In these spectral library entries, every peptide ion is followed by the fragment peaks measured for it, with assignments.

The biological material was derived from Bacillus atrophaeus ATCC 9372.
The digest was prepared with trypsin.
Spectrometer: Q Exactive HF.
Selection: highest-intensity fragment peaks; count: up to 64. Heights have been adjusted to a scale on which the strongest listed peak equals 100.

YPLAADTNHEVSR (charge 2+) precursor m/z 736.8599
129.1019 = 2.9
136.0755 = 35.0 (Imm-Y)
141.0261 = 2.4
175.1187 = 7.8 (y(1))
183.1487 = 27.0 (internal-PL-CO)
185.1278 = 5.5 (internal-LA)
211.1437 = 22.9 (internal-PL)
233.1282 = 46.5 (a(2))
253.4268 = 2.6
261.1230 = 55.7 (b(2))
262.1512 = 12.0 (y(2))
282.1809 = 32.0 (internal-PLA)
325.2213 = 2.9
332.1592 = 4.0
344.2558 = 2.3
353.2174 = 12.0 (internal-PLAA)
356.1954 = 8.3 (b(3)-H2O)
361.2200 = 14.2 (y(3))
374.2070 = 22.1 (b(3))
417.2481 = 12.2 (a(4))
421.7082 = 4.9 (y(7)++)
445.2436 = 20.0 (b(4))
468.2430 = 7.9 (internal-PLAAD)
479.2226 = 5.3 (y(8)++)
488.2846 = 7.2 (a(5))
490.2606 = 11.6 (y(4))
514.7393 = 10.2 (y(9)++)
516.2825 = 3.6 (b(5))
532.2364 = 2.6
550.2592 = 26.0 (y(10)++)
606.8026 = 27.5 (y(11)++)
627.3242 = 11.2 (y(5))
631.3051 = 8.7 (b(6))
646.3210 = 5.3 (y(12)-H2O++)
646.8179 = 8.5 (y(12)-NH3++)
655.3279 = 91.0 (y(12)++)
719.3384 = 2.7
727.8544 = 12.3 (precursor-H2O++)
728.3548 = 16.6 (precursor-H2O++ isotope)
741.3670 = 11.2 (y(6))
842.4097 = 48.7 (y(7))
844.4110 = 3.5
955.4623 = 3.7
957.2371 = 4.1
957.4360 = 52.1 (y(8))
1010.4584 = 4.1 (y(9)-H2O)
1011.4371 = 3.1
1028.4750 = 76.3 (y(9))
1081.4850 = 4.8
1099.5098 = 100.0 (y(10))
1101.5037 = 7.5
1112.5028 = 3.2 (b(10))
1195.5660 = 3.0 (y(11)-NH3)
1196.5469 = 3.1
1212.5942 = 63.9 (y(11))
1309.6416 = 5.9 (y(12))
1310.6254 = 5.4
Match probability: 0.99

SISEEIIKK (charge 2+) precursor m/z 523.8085
84.0812 = 8.4 (Imm-K-NH3)
86.0968 = 20.5 (Imm-L/I)
87.0555 = 2.6
110.0714 = 4.0
112.0870 = 1.4
128.1073 = 2.8
129.1020 = 13.0 (y(1)-H2O)
130.0863 = 3.6 (y(1)-NH3)
131.1179 = 2.5
136.0755 = 3.6
147.1120 = 6.0 (y(1))
165.0686 = 1.6
169.0621 = 1.2
173.1282 = 100.0 (a(2))
175.1183 = 5.1
183.1255 = 1.2
189.0877 = 1.6 (internal-SE-CO)
201.1229 = 19.8 (b(2))
217.0818 = 4.3 (internal-SE)
223.1550 = 1.3
242.1857 = 4.6 (internal-IK)
244.0914 = 1.8
244.1654 = 3.8
249.0967 = 1.3
257.1950 = 1.8 (y(2)-H2O)
270.1435 = 1.4 (b(3)-H2O)
274.1867 = 3.5
275.2083 = 8.2 (y(2))
288.1543 = 1.3 (b(3))
301.0581 = 2.0
345.0595 = 1.2
346.1229 = 6.9 (internal-SEE)
377.0810 = 1.4
379.7098 = 1.4
388.2910 = 4.6 (y(3))
389.2474 = 2.6
405.0748 = 1.2
423.7490 = 7.7 (y(7)++)
431.2075 = 1.8
443.5874 = 2.7
443.9236 = 2.7
459.2062 = 11.4 (internal-ISEE)
480.2805 = 3.7
480.6035 = 1.9
501.2299 = 1.3
501.3753 = 3.6 (y(4))
514.8113 = 1.4
515.3279 = 4.1
539.8084 = 3.9
572.2932 = 3.2
596.3490 = 4.7
612.4036 = 1.6 (y(5)-H2O)
630.4158 = 5.5 (y(5))
664.8826 = 8.4
669.3659 = 2.1
670.3713 = 2.4
705.3828 = 1.4
718.4047 = 1.4
758.4162 = 1.4
759.4499 = 4.9
772.3434 = 2.2
828.4850 = 1.4 (y(7)-H2O)
829.4814 = 1.8
846.4919 = 44.4 (y(7))
Match probability: 0.99

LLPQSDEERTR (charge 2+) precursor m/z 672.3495
110.0722 = 3.4
115.0857 = 3.7
126.9056 = 3.7
130.0975 = 4.1
175.1183 = 25.1 (y(1))
192.1504 = 4.0
196.2598 = 4.0
199.1800 = 16.5 (a(2))
209.1571 = 3.7
226.1184 = 7.2 (internal-PQ)
227.1767 = 4.6 (b(2))
286.1497 = 7.7 (internal-ER)
362.1013 = 4.5
428.1765 = 6.7 (internal-PQSD)
432.2649 = 6.5 (y(3))
550.2615 = 6.7 (y(9)-H2O++)
550.7526 = 19.5 (y(9)-NH3++)
559.2646 = 100.0 (y(9)++)
615.8061 = 10.0 (y(10)++)
618.2837 = 11.6
618.7881 = 12.0
627.2892 = 12.4
627.7939 = 16.0
640.3007 = 11.6
640.7971 = 20.8
649.3062 = 19.7
649.8087 = 35.3
662.8198 = 5.6
690.3531 = 7.2 (y(5))
951.4343 = 5.5
961.4299 = 4.7
1100.5072 = 5.6 (y(9)-NH3)
1117.5117 = 11.5 (y(9))
1118.5303 = 5.0
1303.6837 = 5.5
Match probability: 0.99